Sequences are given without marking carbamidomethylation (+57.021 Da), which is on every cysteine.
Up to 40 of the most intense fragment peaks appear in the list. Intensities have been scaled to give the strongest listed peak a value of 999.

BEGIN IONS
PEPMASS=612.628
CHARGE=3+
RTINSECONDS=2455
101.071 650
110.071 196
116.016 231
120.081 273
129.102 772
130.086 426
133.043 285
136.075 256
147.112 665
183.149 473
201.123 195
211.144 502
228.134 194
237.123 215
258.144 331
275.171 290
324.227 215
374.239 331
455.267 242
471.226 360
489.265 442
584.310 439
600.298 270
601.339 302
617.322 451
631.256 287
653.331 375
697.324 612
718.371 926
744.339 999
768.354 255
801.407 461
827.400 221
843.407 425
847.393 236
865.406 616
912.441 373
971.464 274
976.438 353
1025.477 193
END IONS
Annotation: y1 = 147.112; y2 = 275.171; y3 = 374.239; y4 = 489.265; y5 = 617.322; y6 = 718.371; y7 = 865.406; b2 = 211.144; b3 = 324.227; b4 = 455.267; b5 = 584.310; b6 = 744.339; b7 = 843.407; b8 = 971.464; y1-H2O = 129.102; y1-NH3 = 130.086; y2-NH3 = 258.144; y5-NH3 = 600.298; y7-CH4SO = 801.407; y7-H2O = 847.393; y8-NH3 = 976.438; a2 = 183.149; internal-VQ = 228.134; internal-PLME = 471.226; internal-PLMEC = 631.256; imm. Q = 101.071; imm. C(cam) = 133.043
Call: LPLMECVQM[Oxidation]TQDVQK, probability 95%
Mods: oxidation on M9
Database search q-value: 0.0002
Source protein: ATP-dependent 6-phosphofructokinase, platelet type (PFKP, Q01813)
Location: 355-369
Observed mass: 1834.862 Da
Residues the ladder does not order: L1-P2

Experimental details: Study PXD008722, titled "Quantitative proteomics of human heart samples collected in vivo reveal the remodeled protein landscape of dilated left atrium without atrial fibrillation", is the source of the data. The analysed material came from Homo sapiens. Proteins were digested with trypsin. Precursors were fragmented using HCD; instrument: Q Exactive.